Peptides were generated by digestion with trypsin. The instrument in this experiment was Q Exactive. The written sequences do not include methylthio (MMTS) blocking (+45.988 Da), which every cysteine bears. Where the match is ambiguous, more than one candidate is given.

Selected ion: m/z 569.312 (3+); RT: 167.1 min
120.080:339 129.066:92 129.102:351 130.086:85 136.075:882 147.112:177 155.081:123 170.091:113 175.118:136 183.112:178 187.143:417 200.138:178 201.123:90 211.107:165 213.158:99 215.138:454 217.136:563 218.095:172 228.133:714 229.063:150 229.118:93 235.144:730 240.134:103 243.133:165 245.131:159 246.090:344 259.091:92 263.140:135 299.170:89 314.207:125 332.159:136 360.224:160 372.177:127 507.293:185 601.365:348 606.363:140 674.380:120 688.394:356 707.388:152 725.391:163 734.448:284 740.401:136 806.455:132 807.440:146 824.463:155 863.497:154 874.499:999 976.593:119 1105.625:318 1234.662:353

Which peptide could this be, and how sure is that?
1. INMIEELEKVFNVK - almost certain

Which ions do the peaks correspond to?
120.080  imm. F
129.102  y1-H2O
130.086  y1-NH3
147.112  y1
200.138  a2
211.107  b2-NH3
228.133  b2
360.224  y3
372.177  int IEE
507.293  y4
606.363  y5
674.380  y11^2
734.448  y6
863.497  y7
976.593  y8
1105.625  y9
1234.662  y10